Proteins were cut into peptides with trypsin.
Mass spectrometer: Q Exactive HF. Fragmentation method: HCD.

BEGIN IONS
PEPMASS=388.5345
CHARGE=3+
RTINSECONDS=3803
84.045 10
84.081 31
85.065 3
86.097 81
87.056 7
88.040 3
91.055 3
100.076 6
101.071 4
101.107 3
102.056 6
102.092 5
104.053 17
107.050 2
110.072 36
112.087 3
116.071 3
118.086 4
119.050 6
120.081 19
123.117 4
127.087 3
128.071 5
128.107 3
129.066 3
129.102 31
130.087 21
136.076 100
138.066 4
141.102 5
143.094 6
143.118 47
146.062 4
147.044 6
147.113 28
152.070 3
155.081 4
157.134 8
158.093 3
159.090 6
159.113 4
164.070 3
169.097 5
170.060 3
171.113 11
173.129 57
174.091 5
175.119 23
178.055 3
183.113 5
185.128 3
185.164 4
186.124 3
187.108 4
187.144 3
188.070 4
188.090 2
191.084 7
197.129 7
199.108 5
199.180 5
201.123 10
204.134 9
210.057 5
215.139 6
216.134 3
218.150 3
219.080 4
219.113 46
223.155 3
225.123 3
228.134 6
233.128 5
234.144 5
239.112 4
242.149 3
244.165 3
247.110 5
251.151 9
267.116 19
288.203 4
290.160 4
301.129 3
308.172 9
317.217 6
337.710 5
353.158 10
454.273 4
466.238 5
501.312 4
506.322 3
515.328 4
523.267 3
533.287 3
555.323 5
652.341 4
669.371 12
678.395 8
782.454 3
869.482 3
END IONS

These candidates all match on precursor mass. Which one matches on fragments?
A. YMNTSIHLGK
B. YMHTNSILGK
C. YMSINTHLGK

Candidate C. Matches among the b and y ions: 6 for A, 6 for B and 9 for C.

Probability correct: 99%
Fragment matches: 147.113: y1; 204.134: y2; 317.217: y3; 159.113: y3++; 454.273: y4; 555.323: y5; 669.371: y6; 782.454: y7; 869.482: y8; 129.102: y1-H2O; 130.087: y1-NH3; 186.124: y2-H2O; 187.108: y2-NH3; 652.341: y6-NH3; 267.116: a2; 308.172: int. HLG; 353.158: int. NTH; 466.238: int. INTH; 84.081: immonium K-NH3; 86.097: immonium L/I; 87.056: immonium N; 101.107: immonium K; 104.053: immonium M; 110.072: immonium H; 136.076: immonium Y